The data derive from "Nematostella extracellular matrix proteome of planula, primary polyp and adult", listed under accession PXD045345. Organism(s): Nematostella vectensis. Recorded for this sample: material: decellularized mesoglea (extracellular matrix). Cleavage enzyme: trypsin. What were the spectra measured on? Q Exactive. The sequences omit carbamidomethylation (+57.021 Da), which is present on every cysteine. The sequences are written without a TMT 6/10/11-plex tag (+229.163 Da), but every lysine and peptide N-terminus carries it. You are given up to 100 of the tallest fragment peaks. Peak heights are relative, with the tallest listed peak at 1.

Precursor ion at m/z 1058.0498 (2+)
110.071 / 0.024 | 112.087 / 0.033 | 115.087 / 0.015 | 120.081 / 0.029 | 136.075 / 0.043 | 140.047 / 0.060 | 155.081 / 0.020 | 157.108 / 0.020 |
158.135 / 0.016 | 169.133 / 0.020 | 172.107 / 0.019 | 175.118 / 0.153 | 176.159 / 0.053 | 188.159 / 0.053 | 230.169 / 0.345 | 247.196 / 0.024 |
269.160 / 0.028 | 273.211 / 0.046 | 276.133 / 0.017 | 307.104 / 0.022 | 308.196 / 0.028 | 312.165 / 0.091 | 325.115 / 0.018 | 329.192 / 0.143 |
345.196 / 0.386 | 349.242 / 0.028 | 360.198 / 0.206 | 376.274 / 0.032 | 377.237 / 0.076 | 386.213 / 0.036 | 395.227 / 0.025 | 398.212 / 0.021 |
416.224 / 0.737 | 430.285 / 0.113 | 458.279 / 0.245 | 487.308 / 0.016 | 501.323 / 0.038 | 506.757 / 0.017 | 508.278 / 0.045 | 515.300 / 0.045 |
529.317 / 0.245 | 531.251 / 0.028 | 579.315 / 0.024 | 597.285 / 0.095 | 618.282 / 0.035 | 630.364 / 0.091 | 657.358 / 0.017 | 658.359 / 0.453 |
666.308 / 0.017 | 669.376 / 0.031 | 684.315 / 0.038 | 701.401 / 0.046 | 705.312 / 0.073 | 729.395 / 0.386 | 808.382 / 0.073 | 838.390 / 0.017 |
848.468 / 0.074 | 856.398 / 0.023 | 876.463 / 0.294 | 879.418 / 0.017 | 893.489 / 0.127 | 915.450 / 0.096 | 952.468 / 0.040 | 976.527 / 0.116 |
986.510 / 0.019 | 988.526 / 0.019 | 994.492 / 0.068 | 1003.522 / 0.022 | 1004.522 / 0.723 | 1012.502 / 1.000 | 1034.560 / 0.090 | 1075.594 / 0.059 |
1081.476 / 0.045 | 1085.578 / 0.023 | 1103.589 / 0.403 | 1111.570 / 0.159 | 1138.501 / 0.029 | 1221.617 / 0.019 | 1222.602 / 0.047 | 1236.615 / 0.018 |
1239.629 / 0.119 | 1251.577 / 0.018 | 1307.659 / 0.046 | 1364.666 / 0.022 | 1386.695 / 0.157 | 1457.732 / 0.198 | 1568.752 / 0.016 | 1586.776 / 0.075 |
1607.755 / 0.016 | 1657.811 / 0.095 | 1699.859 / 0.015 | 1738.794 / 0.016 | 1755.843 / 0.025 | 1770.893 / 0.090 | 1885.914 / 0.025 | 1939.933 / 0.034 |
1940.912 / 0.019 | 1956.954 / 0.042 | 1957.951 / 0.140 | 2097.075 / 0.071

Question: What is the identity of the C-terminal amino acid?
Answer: Arginine [R].

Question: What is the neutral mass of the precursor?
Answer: By the relation M = (m/z − 1.00728) × 2, M is 2114.085 Da.

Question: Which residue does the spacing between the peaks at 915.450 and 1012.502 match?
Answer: Between the peaks lies a gap of 97.052, matching proline (P), for which the residue mass is 97.053.

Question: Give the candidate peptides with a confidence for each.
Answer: DLAEAFQVPPISSDSPGR
Chance of being right: 0.99

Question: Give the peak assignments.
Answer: 112.087 is imm R-17; 120.081 is imm F; 155.081 is int. PG; 157.108 is y1-18; 175.118 is y1; 230.169 is intact tag; 276.133 is int. FQ; 308.196 is int. PPI; 312.165 is y3-17; 329.192 is y3; 345.196 is b1; 395.227 is int. PPIS; 398.212 is y4-18; 416.224 is y4; 430.285 is a2; 458.279 is b2; 501.323 is a3; 506.757 is y10(2+); 529.317 is b3; 531.251 is y5; 597.285 is int. PPISSD; 618.282 is y6; 630.364 is a4; 658.359 is b4; 701.401 is a5; 705.312 is y7; 729.395 is b5; 848.468 is a6; 876.463 is b6; 915.450 is y9; 976.527 is a7; 986.510 is b7-18; 994.492 is y10-18; 1004.522 is b7; 1012.502 is y10; 1075.594 is a8; 1085.578 is b8-18; 1103.589 is b8; 1111.570 is y11; 1221.617 is y12-18; 1222.602 is y12-17; 1239.629 is y12; 1386.695 is y13; 1457.732 is y14; 1568.752 is y15-18; 1586.776 is y15; 1657.811 is y16; 1699.859 is b14; 1770.893 is y17

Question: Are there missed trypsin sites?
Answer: No missed sites.